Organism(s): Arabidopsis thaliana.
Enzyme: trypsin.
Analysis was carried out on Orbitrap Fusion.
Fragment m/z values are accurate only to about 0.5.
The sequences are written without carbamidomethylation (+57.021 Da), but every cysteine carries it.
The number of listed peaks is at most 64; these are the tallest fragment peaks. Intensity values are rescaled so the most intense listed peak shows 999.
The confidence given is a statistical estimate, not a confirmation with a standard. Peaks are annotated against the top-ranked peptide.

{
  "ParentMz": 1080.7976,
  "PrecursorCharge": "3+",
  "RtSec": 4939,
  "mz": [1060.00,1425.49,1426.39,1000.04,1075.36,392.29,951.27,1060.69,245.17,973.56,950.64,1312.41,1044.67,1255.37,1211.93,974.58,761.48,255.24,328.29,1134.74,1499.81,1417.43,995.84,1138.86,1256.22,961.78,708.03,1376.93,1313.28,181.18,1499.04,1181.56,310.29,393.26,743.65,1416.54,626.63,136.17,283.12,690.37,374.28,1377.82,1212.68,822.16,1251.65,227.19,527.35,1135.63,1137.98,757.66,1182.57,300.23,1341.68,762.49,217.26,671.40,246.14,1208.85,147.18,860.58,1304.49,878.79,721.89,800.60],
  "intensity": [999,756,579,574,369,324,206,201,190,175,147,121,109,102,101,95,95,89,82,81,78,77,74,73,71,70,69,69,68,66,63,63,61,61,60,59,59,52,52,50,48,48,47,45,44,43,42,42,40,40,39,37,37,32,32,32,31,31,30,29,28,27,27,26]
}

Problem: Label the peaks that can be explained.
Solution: y1 = 147.18 | y2 = 310.29 | y4 = 527.35 | y5 = 690.37 | y6 = 761.48 | y8 = 973.56 | y9 = 1044.67 | y10 = 1181.56 | y11 = 1341.68 | y11 2+ = 671.40 | y12 2+ = 721.89 | y14 2+ = 822.16 | y15 2+ = 878.79 | y17 2+ = 995.84 | y21 2+ = 1211.93 | y22 2+ = 1255.37 | y23 2+ = 1312.41 | y24 2+ = 1376.93 | y25 2+ = 1425.49 | y26 2+ = 1499.04 | b2 = 245.17 | b3 = 392.29 | b11 = 1251.65 | b20 2+ = 1134.74 | b2-H2O = 227.19 | b3-H2O = 374.28 | a2 = 217.26 | b17 2+ or y25 3+ = 950.64 | imm. Y = 136.17 | b3 iso1 = 393.26 | y6 iso1 = 762.49 | y8 iso1 = 974.58 | y10 iso1 = 1182.57

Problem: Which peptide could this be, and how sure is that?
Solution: {"M[Oxidation]PFPENSFDAVYAIEATCHAPDAYGCYK": 0.99}

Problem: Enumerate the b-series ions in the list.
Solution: b2, b3, b11 and b20.

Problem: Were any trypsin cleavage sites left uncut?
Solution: It has none.